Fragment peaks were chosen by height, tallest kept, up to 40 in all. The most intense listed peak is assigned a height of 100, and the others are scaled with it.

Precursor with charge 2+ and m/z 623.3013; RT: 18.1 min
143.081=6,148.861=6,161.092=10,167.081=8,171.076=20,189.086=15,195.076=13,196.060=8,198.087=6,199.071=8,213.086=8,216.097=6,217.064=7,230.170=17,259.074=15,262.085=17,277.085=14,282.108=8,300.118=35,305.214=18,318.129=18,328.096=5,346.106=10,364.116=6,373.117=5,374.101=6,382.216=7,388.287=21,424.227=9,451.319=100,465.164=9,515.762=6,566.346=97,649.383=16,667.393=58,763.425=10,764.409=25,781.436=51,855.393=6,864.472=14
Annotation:
451.319	y1
566.346	y2
667.393	y3
781.436	y4
189.086	b2
318.129	b3
465.164	b4
649.383	y3-H2O
763.425	y4-H2O
764.409	y4-NH3
382.216	y4-H2O++
864.472	y5-CH4SO
171.076	b2-H2O
300.118	b3-H2O
161.092	a2
198.087	int(NT-H2O)
216.097	int(NT)
259.074	int(EM[Oxidation]-H2O)
262.085	int(M[Oxidation]N)
277.085	int(EM[Oxidation])
346.106	int(SEM[Oxidation]-H2O)
364.116	int(SEM[Oxidation])
305.214	intact tag
Peptide: TSEM[Oxidation]NTDK[TMTpro]
How sure: almost certain
Molecular formula: C43[13C]7H85N11[15N]2O21S | Theoretical neutral mass: 1244.5879 Da | Share of listed intensity explained: 80% | Bond coverage: 6 of 7 | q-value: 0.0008 | Neutral mass: 1244.588 Da | Order not fixed by the main ion series: T1-S2

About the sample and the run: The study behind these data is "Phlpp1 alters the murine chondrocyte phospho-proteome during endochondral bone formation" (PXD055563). The material is from Mus musculus. Recorded for this sample: material: chondrocytes; extract: total protein (unenriched); fraction: 03. Protease for the digest: trypsin. For these measurements the instrument was Orbitrap Fusion Lumos.